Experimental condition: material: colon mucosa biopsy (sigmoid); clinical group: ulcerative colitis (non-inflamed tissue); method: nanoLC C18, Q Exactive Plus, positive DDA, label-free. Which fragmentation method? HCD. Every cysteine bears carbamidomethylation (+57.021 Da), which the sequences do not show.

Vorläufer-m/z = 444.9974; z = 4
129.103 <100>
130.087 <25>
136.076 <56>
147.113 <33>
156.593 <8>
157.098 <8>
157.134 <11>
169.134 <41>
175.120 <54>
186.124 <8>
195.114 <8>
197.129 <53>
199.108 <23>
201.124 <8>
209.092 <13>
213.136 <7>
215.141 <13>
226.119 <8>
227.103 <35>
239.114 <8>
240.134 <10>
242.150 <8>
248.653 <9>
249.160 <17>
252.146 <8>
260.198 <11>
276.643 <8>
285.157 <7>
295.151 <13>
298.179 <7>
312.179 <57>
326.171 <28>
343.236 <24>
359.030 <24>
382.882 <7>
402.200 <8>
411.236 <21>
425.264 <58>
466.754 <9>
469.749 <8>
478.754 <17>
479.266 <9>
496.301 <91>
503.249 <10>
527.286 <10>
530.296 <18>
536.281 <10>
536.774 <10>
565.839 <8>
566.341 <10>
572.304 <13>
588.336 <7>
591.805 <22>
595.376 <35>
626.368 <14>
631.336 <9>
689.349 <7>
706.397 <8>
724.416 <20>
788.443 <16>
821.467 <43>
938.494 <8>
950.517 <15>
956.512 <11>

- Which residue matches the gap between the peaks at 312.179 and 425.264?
  Observed 113.085, residue mass 113.084, matched to leucine or isoleucine (L/I).

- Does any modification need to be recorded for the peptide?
  None to report.

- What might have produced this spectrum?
  KDTGKTPVEPEVAIHR
Match confidence: 0.99
Other candidates: none in contention

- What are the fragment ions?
  y1 (175.12); y2 (312.18); y2^2 (156.59); y3 (425.26); y3^2 (213.14); y4 (496.30); y4^2 (248.65); y5 (595.38); y6 (724.42); y7 (821.47); y7^2 (411.24); y8 (950.52); y10^3 (382.88); b4 (402.20); b5 (530.30); b9 (956.51); b9^2 (478.75); b10^2 (527.29); b11^2 (591.81); y2-NH3 (295.15); y6-H2O (706.40); y8-H2O^2 (466.75); b2-H2O (226.12); b2-NH3 (227.10); b9-H2O (938.49); b9-H2O^2 (469.75); internal PV-CO (169.13); internal GK (186.12); internal PV (197.13); internal TP (199.11); internal TPV (298.18); internal PVE (326.17)

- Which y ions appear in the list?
  y1, y2, y3, y4, y5, y6, y7, y8 and y10.

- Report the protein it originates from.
  Small ribosomal subunit protein uS10 (RPS20, P60866), residues 4 to 19.

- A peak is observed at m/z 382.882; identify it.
  That's y10^3 at m/z 382.882, in other words the last 10 residues (PVEPEVAIHR), charge 3+.